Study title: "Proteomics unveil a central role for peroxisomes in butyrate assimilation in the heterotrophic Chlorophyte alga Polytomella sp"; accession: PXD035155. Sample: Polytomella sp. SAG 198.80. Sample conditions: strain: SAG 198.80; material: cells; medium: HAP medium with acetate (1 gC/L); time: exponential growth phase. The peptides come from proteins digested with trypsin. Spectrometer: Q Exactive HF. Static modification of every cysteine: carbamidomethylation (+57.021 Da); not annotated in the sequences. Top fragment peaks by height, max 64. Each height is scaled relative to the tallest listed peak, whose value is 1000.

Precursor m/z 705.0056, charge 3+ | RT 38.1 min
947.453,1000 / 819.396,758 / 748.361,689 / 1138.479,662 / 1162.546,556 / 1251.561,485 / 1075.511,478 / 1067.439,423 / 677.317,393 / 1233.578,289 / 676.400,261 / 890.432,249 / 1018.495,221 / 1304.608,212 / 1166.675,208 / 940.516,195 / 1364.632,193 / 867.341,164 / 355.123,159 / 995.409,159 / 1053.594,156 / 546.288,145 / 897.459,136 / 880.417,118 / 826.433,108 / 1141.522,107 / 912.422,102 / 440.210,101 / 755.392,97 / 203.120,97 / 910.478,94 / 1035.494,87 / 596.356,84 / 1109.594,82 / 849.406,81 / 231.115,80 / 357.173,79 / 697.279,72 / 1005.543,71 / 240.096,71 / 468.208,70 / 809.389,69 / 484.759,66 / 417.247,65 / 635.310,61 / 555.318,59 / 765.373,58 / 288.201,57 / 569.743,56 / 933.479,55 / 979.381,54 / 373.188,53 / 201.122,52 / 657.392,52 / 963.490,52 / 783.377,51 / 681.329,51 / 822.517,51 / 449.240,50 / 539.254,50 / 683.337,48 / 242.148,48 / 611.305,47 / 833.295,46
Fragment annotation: 947.453 (y9) | 819.396 (y7) | 748.361 (y6) | 1162.546 (y12) | 1075.511 (y11) | 677.317 (y5) | 1233.578 (y13) | 890.432 (y8) | 1018.495 (y10) | 1304.608 (y14) | 546.288 (y4) | 880.417 (b8) | 203.120 (a2) | 231.115 (b2) | 809.389 (b7) | 417.247 (y3) | 288.201 (y2) | 681.329 (b6)
Possible peptides:
1) MVVSTYQAASGAGAAAMEELR - 99%
PTMs: none
Elemental formula: C88H145N25O31S2
Theoretical neutral mass: 2111.9980 Da
Error: -1.4 ppm
Cleavages seen: 15 of 20
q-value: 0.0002
Source protein: aspartate-semialdehyde dehydrogenase (PPAR00522_LOCUS15410, A0A7S0V6D5)
Neutral mass: 2111.995 Da
Residues the ladder does not order: M1-V2, V3-Y6, L20-R21